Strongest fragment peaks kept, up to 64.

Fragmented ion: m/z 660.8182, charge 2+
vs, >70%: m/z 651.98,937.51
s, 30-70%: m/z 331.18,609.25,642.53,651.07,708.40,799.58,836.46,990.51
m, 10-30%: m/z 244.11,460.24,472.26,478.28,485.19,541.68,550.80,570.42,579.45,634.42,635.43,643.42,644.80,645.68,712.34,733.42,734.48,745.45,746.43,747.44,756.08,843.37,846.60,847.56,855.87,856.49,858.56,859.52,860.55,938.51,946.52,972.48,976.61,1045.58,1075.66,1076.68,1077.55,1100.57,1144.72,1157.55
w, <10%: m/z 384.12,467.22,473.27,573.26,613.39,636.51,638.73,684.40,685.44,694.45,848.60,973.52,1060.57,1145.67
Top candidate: YGYTQVMFSPK
Probability: 99%
Alternatives: nothing close
Precursor error: -0.1 ppm
Share of listed intensity explained: 48%
Ions assigned:
ion	m/z
p-H2O++	651.98
y8	937.51
y7	836.46
y5	609.25
y3	331.18
y6	708.40
b8	990.51
y9++	550.80
y10++	579.45
b8-H2O	972.48
y4	478.28
y9	1100.57
y10	1157.55
y4-H2O or y8-H2O++	460.24
b6	712.34
y8 isotope	938.51
b7	843.37
b4	485.19
y2	244.11
b8-H2O isotope	973.52
b3	384.12
b4-H2O	467.22
b5	613.39
a6	684.40

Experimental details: The sample: run type: fraction series; organism: Methanosaeta and Candidatus Velamenicoccus archaeovorus (enrichment culture); material: cells; medium: methanogenic medium with limonene as carbon source; extract: 10 000 S pellet (10kS cells); fraction: gel slice 04. The protein sample was treated with trypsin for digestion. How were the spectra acquired? On LTQ Orbitrap Velos, using CID. Fragment tolerance: 0.5 m/z.